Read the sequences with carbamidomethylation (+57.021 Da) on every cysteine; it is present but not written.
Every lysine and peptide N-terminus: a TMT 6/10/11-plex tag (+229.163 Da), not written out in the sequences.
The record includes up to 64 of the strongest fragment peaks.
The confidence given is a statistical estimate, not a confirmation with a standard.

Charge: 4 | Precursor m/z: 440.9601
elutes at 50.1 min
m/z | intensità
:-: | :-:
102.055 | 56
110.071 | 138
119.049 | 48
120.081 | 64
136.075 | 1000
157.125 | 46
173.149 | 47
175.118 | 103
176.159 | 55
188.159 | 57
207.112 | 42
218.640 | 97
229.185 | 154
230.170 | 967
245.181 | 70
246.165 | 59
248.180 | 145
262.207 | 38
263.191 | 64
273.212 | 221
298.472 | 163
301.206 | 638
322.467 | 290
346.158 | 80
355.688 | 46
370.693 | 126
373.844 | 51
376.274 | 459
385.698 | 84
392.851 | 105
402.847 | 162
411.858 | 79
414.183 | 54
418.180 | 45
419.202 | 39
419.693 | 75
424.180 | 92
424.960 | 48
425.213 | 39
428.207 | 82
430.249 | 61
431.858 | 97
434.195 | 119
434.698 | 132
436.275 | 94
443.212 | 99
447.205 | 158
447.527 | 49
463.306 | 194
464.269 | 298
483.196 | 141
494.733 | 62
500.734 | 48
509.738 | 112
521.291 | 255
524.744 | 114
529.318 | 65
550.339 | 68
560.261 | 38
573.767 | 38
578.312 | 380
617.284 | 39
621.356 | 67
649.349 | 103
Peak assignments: 376.274 -> y1 +K, 463.306 -> y2 +S, 550.339 -> y3 +S, 301.206 -> b1 +A, 464.269 -> b2 +Y, 521.291 -> b3 +G, 578.312 -> b4 +G, 649.349 -> b5 +A, 273.212 -> a1, 436.275 -> a2, 621.356 -> a5, 424.960 -> prec-CH4SO^4, 136.075 -> Imm-Y, 230.170 -> cleaved tag, 425.213 -> prec-CH4SO^4+i
Best match: AYGGAYDVM[+15.9949]SSK + a calcium ion in place of two protons (+37.947 Da) (site open) (confidence 0.90)
Source protein: Propionyl-CoA carboxylase beta chain, mitochondrial (Pccb, Q99MN9); Protein's organism: Mus musculus; Precursor neutral mass: 1759.811 Da

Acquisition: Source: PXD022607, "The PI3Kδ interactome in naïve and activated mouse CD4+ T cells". Taxon: Mus musculus. Sample details: material: CD4+ T cell blasts; extract: streptavidin affinity purification; mixed: p110δ-AviTag vs control pull-down, unstimulated vs TCR-stimulated. For digestion, trypsin was used. Instrument and fragmentation method: Q Exactive Plus, HCD.